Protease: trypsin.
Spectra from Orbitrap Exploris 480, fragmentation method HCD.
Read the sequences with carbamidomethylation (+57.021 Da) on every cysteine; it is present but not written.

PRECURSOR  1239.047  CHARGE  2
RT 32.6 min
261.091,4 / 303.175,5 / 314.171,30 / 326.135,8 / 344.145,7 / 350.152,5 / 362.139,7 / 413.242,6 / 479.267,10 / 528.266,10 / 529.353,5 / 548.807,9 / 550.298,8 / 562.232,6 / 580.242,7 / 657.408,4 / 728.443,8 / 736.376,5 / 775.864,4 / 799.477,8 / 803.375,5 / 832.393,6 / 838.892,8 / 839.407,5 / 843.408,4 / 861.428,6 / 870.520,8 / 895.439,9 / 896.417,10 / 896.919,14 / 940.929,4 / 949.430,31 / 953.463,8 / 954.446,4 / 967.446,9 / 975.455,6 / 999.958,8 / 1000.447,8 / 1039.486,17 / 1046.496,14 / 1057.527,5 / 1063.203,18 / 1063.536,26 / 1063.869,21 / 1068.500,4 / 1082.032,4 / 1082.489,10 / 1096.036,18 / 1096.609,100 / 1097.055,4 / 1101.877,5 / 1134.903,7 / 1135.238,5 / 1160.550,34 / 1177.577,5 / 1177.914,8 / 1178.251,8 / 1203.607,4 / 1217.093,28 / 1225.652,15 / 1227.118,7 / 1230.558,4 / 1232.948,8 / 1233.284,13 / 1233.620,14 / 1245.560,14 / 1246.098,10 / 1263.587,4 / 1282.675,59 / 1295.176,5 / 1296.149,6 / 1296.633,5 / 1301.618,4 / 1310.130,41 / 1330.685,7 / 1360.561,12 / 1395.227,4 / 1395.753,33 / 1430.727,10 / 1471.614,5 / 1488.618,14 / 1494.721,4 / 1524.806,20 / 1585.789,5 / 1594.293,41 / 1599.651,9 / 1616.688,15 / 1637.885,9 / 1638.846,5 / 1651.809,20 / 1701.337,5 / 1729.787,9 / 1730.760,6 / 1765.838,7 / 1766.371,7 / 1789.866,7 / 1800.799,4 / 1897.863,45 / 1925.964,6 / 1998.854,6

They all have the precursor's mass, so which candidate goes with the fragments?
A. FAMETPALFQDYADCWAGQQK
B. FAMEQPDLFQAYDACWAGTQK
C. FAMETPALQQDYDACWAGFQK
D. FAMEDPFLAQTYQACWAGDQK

C, FAMETPALQQDYDACWAGFQK.

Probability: 0.99
Assigned peaks: y4 (479.267), y5 (550.298), y6 (736.376), y7 (896.417), y8 (967.446), y9 (1082.489), y10 (1245.560), y11 (1360.561), y12 (1488.618), y13 (1616.688), y14 (1729.787), y15 (1800.799), y16 (1897.863), y16(2+) (949.430), y17(2+) (999.958), b3 (350.152), b5 (580.242), b8 (861.428), b17 (1998.854), y12-NH3 (1471.614), y13-NH3 (1599.651), y16-NH3(2+) (940.929), b5-H2O (562.232), b8-H2O (843.408), parent-NH3(2+) (1230.558), int(MET) (362.139)
Probably mixed in: AIEVDPTEAEAHRDAALCQLELGEPEAAAQLLQR (3+, m/z 1238.95): b3 (314.171), b4 (413.242), b5 (528.266), y5 (657.408), y6 (728.443), y7 (799.477), y8 (870.520), y10 (1096.609), y11 (1225.652), b12 (1263.587), y12 (1282.675), y14 (1524.806), y15 (1637.885)